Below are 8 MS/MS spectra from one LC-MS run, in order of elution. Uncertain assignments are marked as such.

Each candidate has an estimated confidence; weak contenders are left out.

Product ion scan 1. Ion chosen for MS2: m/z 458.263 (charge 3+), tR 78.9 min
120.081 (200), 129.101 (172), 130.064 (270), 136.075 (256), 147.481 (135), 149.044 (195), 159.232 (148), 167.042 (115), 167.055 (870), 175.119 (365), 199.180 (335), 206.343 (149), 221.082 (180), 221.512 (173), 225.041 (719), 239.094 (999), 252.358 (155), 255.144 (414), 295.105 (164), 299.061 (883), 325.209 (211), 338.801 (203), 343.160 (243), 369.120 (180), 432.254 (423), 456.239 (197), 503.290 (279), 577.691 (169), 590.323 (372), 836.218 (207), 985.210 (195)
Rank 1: LLNDLLTSAGLSR
Posterior probability: 90%
Cleavages seen: 5 of 12; Protein: Type-4 uracil-DNA glycosylase (udgA, A0A0K2GAD7); Species: Nitrospira moscoviensis; Precursor neutral mass: 1371.767 Da; Residues the ladder does not order: L1-D4, L5-T7, G10-S12
Assignments:
120.081 200 ?
129.101 172 ?
130.064 270 ?
136.075 256 ?
147.481 135 ?
149.044 195 ?
159.232 148 ?
167.042 115 ?
167.055 870 ?
175.119 365 y1
199.180 335 a2
206.343 149 ?
221.082 180 ?
221.512 173 ?
225.041 719 ?
239.094 999 ?
252.358 155 ?
255.144 414 ?
295.105 164 ?
299.061 883 ?
325.209 211 ?
338.801 203 ?
343.160 243 internal LND
369.120 180 ?
432.254 423 y4
456.239 197 b4
503.290 279 y5
577.691 169 ?
590.323 372 y6
836.218 207 ?
985.210 195 ?

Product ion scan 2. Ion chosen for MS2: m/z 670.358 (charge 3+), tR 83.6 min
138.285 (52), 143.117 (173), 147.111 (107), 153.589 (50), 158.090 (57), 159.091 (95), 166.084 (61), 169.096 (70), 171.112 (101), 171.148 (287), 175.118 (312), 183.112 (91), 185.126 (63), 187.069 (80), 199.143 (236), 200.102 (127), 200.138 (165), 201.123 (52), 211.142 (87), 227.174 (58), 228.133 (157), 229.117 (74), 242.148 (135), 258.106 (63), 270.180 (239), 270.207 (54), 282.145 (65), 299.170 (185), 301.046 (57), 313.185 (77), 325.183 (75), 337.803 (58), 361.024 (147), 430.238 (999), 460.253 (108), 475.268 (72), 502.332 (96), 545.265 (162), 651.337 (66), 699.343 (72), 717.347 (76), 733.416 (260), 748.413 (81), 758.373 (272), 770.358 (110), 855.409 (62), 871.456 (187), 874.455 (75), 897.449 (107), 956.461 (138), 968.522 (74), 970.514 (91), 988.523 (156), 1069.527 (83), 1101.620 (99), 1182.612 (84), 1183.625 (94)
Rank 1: VVAVGDQVEAAVLNVDPASR
Posterior probability: 90%
Cleavages seen: 7 of 19; Protein: Small ribosomal subunit protein bS1 (rpsA, A0A0K2G782); Species: Nitrospira moscoviensis; Precursor neutral mass: 2008.052 Da; Residues the ladder does not order: V4-V12, N14-V15, P17-S19
Assignments:
138.285 52 ?
143.117 173 internal VA-CO
147.111 107 ?
153.589 50 ?
158.090 57 y1-NH3
159.091 95 ?
166.084 61 ?
169.096 70 internal PA
171.112 101 internal VA
171.148 287 a2
175.118 312 y1
183.112 91 ?
185.126 63 ?
187.069 80 ?
199.143 236 b2
200.102 127 ?
200.138 165 internal QV-CO
201.123 52 internal VE-CO
211.142 87 ?
227.174 58 ?
228.133 157 internal QV
229.117 74 internal VE
242.148 135 internal AAV
258.106 63 ?
270.180 239 b3
270.207 54 ?
282.145 65 ?
299.170 185 ?
301.046 57 ?
313.185 77 ?
325.183 75 ?
337.803 58 ?
361.024 147 ?
430.238 999 y4
460.253 108 ?
475.268 72 ?
502.332 96 ?
545.265 162 y5
651.337 66 b7-H2O
699.343 72 ?
717.347 76 ?
733.416 260 ?
748.413 81 ?
758.373 272 y7
770.358 110 ?
855.409 62 ?
871.456 187 y8
874.455 75 ?
897.449 107 y18-NH3++
956.461 138 ?
968.522 74 ?
970.514 91 ?
988.523 156 ?
1069.527 83 ?
1101.620 99 ?
1182.612 84 ?
1183.625 94 ?

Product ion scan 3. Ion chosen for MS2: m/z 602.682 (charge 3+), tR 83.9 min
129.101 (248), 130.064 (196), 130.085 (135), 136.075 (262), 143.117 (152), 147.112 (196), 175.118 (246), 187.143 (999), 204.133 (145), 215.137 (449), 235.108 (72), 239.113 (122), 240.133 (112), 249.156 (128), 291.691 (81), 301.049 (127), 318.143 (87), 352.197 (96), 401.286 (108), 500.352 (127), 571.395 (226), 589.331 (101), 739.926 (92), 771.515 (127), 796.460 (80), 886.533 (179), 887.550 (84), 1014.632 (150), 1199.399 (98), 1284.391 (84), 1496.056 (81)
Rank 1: TLLYTAEKDTVAVLIR
Posterior probability: 99%
Cleavages seen: 9 of 15; Protein: Proline--tRNA ligase (proS, A0A0K2GAC6); Species: Nitrospira moscoviensis; Precursor neutral mass: 1805.024 Da; Residues the ladder does not order: T1-L2, Y4-E7, T10-V11
Assignments:
129.101 248 ?
130.064 196 ?
130.085 135 ?
136.075 262 immonium Y
143.117 152 ?
147.112 196 ?
175.118 246 y1
187.143 999 a2
204.133 145 ?
215.137 449 b2
235.108 72 ?
239.113 122 ?
240.133 112 ?
249.156 128 ?
291.691 81 ?
301.049 127 ?
318.143 87 ?
352.197 96 ?
401.286 108 y3
500.352 127 y4
571.395 226 y5
589.331 101 ?
739.926 92 y13++
771.515 127 y7
796.460 80 y14++
886.533 179 y8
887.550 84 ?
1014.632 150 y9
1199.399 98 ?
1284.391 84 ?
1496.056 81 ?

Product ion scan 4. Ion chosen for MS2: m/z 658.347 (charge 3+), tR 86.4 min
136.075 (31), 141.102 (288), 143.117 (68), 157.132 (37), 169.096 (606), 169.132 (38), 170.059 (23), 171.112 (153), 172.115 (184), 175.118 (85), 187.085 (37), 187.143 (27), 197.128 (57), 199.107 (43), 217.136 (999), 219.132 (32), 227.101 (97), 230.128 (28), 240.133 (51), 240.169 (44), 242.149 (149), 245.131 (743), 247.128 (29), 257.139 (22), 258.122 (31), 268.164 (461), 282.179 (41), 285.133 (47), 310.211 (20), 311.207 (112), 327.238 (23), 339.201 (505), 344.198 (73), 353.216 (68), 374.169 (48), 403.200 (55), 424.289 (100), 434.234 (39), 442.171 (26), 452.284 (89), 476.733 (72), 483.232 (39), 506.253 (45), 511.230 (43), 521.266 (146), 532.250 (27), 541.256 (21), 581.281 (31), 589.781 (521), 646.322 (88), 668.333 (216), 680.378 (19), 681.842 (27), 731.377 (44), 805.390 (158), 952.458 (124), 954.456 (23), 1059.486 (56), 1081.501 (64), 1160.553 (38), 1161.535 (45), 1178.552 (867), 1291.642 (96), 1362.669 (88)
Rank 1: MLVPAVALPEFHFSSATR
Posterior probability: 99%
Cleavages seen: 13 of 17; Protein: Putative Peptidase U62, TldE-like (NITMOv2_4830, A0A0K2GJR6); Species: Nitrospira moscoviensis; Precursor neutral mass: 1972.019 Da; Residues the ladder does not order: M1-L2, P4-A5, S15-T17
Assignments:
136.075 31 ?
141.102 288 internal PA-CO
143.117 68 internal AV-CO
157.132 37 ?
169.096 606 internal PA
169.132 38 internal VP-CO
170.059 23 ?
171.112 153 internal AV
172.115 184 ?
175.118 85 y1
187.085 37 ?
187.143 27 ?
197.128 57 internal VP
199.107 43 internal PE-CO
217.136 999 a2
219.132 32 ?
227.101 97 internal PE
230.128 28 ?
240.133 51 ?
240.169 44 ?
242.149 149 internal AVA
245.131 743 b2
247.128 29 ?
257.139 22 internal FH-CO
258.122 31 ?
268.164 461 internal VPA
282.179 41 internal ALP
285.133 47 internal FH
310.211 20 internal LVP
311.207 112 ?
327.238 23 ?
339.201 505 internal PAVA
344.198 73 b3
353.216 68 ?
374.169 48 internal PEF
403.200 55 y7++
424.289 100 ?
434.234 39 y4
442.171 26 ?
452.284 89 internal PAVAL
476.733 72 y8++
483.232 39 ?
506.253 45 ?
511.230 43 internal PEFH
521.266 146 y5
532.250 27 y9-H2O++
541.256 21 y9++
581.281 31 ?
589.781 521 y10++
646.322 88 y11++
668.333 216 y6
680.378 19 ?
681.842 27 y12++
731.377 44 y13++
805.390 158 y7
952.458 124 y8
954.456 23 ?
1059.486 56 ?
1081.501 64 y9
1160.553 38 y10-H2O
1161.535 45 y10-NH3
1178.552 867 y10
1291.642 96 y11
1362.669 88 y12

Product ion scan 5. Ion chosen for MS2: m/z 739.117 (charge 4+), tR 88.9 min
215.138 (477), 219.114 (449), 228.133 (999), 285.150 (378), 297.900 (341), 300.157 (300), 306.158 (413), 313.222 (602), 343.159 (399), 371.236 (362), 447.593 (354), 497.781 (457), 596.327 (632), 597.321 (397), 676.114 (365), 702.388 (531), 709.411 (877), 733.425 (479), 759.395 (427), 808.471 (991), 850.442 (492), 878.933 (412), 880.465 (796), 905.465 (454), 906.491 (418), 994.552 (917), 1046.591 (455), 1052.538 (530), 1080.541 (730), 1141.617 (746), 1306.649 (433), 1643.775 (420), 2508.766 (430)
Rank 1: APDLREPATQTMSDGELFWVIHNGIR
Posterior probability: 60%
Other contenders: something else (40%)
Precursor neutral mass: 2952.439 Da
Assignments:
215.138 477 ?
219.114 449 ?
228.133 999 ?
285.150 378 ?
297.900 341 ?
300.157 300 internal GEL
306.158 413 ?
313.222 602 ?
343.159 399 ?
371.236 362 ?
447.593 354 ?
497.781 457 y8++
596.327 632 y5
597.321 397 ?
676.114 365 ?
702.388 531 ?
709.411 877 y6
733.425 479 ?
759.395 427 ?
808.471 991 y7
850.442 492 b8
878.933 412 y15-NH3++
880.465 796 ?
905.465 454 ?
906.491 418 ?
994.552 917 y8
1046.591 455 ?
1052.538 530 ?
1080.541 730 ?
1141.617 746 y9
1306.649 433 ?
1643.775 420 ?
2508.766 430 ?

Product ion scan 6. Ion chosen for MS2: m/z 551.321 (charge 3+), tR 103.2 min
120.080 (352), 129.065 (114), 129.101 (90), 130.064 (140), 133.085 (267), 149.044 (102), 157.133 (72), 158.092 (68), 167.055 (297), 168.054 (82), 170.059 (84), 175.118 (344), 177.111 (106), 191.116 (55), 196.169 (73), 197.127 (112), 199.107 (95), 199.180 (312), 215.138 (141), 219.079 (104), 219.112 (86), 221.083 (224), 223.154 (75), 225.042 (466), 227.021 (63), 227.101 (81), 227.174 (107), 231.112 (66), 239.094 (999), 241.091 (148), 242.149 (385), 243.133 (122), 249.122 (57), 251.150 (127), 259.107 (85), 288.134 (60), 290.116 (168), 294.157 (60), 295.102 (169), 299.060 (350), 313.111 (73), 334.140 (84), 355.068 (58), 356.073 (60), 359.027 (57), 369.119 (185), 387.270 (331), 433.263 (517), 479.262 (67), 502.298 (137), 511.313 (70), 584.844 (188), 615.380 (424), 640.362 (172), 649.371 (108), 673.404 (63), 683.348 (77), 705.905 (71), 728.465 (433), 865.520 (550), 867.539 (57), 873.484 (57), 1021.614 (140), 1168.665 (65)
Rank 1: GALLEFGVHLLDLVR
Posterior probability: 99%
Cleavages seen: 11 of 14; Protein: Putative Oxidoreductase, GFO/IDH/MOCA family (NITMOv2_2240, A0A0K2GCG9); Species: Nitrospira moscoviensis; Precursor neutral mass: 1650.941 Da; Residues the ladder does not order: G1-A2, G7-V8, L13-V14
Assignments:
120.080 352 immonium F
129.065 114 b2
129.101 90 ?
130.064 140 ?
133.085 267 ?
149.044 102 ?
157.133 72 ?
158.092 68 y1-NH3
167.055 297 ?
168.054 82 ?
170.059 84 ?
175.118 344 y1
177.111 106 ?
191.116 55 ?
196.169 73 ?
197.127 112 ?
199.107 95 ?
199.180 312 internal LL-CO
215.138 141 internal LE-CO
219.079 104 ?
219.112 86 ?
221.083 224 ?
223.154 75 internal HL-CO
225.042 466 ?
227.021 63 ?
227.101 81 ?
227.174 107 internal LL
231.112 66 ?
239.094 999 ?
241.091 148 ?
242.149 385 b3
243.133 122 internal LE
249.122 57 ?
251.150 127 internal HL
259.107 85 ?
288.134 60 ?
290.116 168 ?
294.157 60 internal GVH
295.102 169 ?
299.060 350 ?
313.111 73 ?
334.140 84 internal EFG
355.068 58 ?
356.073 60 ?
359.027 57 ?
369.119 185 ?
387.270 331 y3
433.263 517 y7++
479.262 67 internal HLLD
502.298 137 y4
511.313 70 y9++
584.844 188 y10++
615.380 424 y5
640.362 172 y11-H2O++
649.371 108 y11++
673.404 63 ?
683.348 77 ?
705.905 71 y12++
728.465 433 y6
865.520 550 y7
867.539 57 ?
873.484 57 ?
1021.614 140 y9
1168.665 65 y10

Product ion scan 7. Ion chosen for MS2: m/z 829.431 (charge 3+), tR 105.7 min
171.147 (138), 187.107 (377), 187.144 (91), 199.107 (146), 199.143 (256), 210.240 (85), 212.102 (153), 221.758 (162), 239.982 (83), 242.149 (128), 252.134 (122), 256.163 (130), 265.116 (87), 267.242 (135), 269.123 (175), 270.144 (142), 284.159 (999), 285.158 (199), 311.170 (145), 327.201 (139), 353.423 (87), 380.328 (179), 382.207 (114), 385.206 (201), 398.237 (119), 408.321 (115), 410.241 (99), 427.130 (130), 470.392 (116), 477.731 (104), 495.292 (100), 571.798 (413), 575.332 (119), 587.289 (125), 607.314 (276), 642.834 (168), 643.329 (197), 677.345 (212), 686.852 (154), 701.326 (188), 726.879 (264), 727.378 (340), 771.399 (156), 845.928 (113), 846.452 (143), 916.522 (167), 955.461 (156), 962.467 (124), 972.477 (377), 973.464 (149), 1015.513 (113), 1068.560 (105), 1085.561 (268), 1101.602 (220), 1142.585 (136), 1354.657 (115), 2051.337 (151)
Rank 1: VVMNQETGLLGAASVAAALAAYTPAP
Posterior probability: 90%
Cleavages seen: 8 of 25; Protein: Glucokinase (glk, A0A0K2G7X1); Species: Nitrospira moscoviensis; Precursor neutral mass: 2485.271 Da; Residues the ladder does not order: M3-E6, T7-L9, A12-Y22, A25-P26
Assignments:
171.147 138 a2
187.107 377 y2
187.144 91 ?
199.107 146 ?
199.143 256 b2
210.240 85 ?
212.102 153 ?
221.758 162 ?
239.982 83 ?
242.149 128 internal LGA
252.134 122 internal TPA-H2O
256.163 130 internal AAL
265.116 87 ?
267.242 135 ?
269.123 175 ?
270.144 142 internal TPA
284.159 999 y3
285.158 199 ?
311.170 145 ?
327.201 139 internal AAAL
353.423 87 ?
380.328 179 ?
382.207 114 ?
385.206 201 y4
398.237 119 ?
408.321 115 ?
410.241 99 ?
427.130 130 ?
470.392 116 ?
477.731 104 ?
495.292 100 ?
571.798 413 ?
575.332 119 ?
587.289 125 ?
607.314 276 ?
642.834 168 ?
643.329 197 ?
677.345 212 ?
686.852 154 ?
701.326 188 b6
726.879 264 ?
727.378 340 ?
771.399 156 ?
845.928 113 ?
846.452 143 ?
916.522 167 ?
955.461 156 ?
962.467 124 ?
972.477 377 b9
973.464 149 ?
1015.513 113 ?
1068.560 105 ?
1085.561 268 b10
1101.602 220 ?
1142.585 136 b11
1354.657 115 b14-NH3
2051.337 151 ?

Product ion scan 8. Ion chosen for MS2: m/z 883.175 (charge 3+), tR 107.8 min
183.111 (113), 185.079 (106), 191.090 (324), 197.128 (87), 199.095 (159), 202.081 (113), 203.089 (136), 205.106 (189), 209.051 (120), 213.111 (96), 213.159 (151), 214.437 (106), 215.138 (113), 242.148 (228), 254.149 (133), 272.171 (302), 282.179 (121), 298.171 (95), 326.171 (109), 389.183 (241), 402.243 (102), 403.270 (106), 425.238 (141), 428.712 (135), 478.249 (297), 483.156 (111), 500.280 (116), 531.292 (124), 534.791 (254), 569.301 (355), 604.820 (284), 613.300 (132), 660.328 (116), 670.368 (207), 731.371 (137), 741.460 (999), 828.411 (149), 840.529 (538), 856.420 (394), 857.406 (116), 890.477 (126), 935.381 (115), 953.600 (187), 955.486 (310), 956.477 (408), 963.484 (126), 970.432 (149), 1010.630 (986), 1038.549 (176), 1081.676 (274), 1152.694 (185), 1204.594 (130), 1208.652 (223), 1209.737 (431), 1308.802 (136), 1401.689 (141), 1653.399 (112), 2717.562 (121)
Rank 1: VAAM(ox)PGAELVISAIVGAAGLVPTLAAIR
Posterior probability: 90%
Cleavages seen: 12 of 27; Protein: 1-deoxy-D-xylulose 5-phosphate reductoisomerase (dxr, A0A0K2GA35); Species: Nitrospira moscoviensis; Precursor neutral mass: 2646.503 Da; Residues the ladder does not order: V1-A3, P5-L9, I11-I14, P22-R28
Assignments:
183.111 113 ?
185.079 106 ?
191.090 324 ?
197.128 87 internal VP
199.095 159 ?
202.081 113 ?
203.089 136 ?
205.106 189 ?
209.051 120 ?
213.111 96 ?
213.159 151 internal LV
214.437 106 ?
215.138 113 internal TL
242.148 228 b3
254.149 133 ?
272.171 302 ?
282.179 121 ?
298.171 95 ?
326.171 109 ?
389.183 241 b4
402.243 102 ?
403.270 106 ?
425.238 141 ?
428.712 135 ?
478.249 297 ?
483.156 111 ?
500.280 116 ?
531.292 124 ?
534.791 254 ?
569.301 355 ?
604.820 284 ?
613.300 132 ?
660.328 116 ?
670.368 207 ?
731.371 137 ?
741.460 999 y7
828.411 149 ?
840.529 538 y8
856.420 394 b9
857.406 116 ?
890.477 126 ?
935.381 115 ?
953.600 187 y9
955.486 310 b10
956.477 408 ?
963.484 126 ?
970.432 149 ?
1010.630 986 y10
1038.549 176 ?
1081.676 274 y11
1152.694 185 y12
1204.594 130 ?
1208.652 223 b13-H2O
1209.737 431 y13
1308.802 136 y14
1401.689 141 ?
1653.399 112 ?
2717.562 121 ?

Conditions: This one is from Nitrospira moscoviensis. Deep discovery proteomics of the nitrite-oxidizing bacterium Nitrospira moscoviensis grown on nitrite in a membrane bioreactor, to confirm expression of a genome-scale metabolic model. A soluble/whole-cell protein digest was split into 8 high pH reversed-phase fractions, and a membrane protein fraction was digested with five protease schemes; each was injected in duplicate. Sample details: run type: fraction series; strain: M-1; genome: NZ_CP011801.1; material: cells; medium: NOB mineral salts medium with nitrite; setting: membrane bioreactor, steady state; extract: soluble protein fraction, high pH reversed-phase fractionated; fraction: high pH fraction 8. The digesting enzyme was trypsin. The peptides were measured on Q Exactive.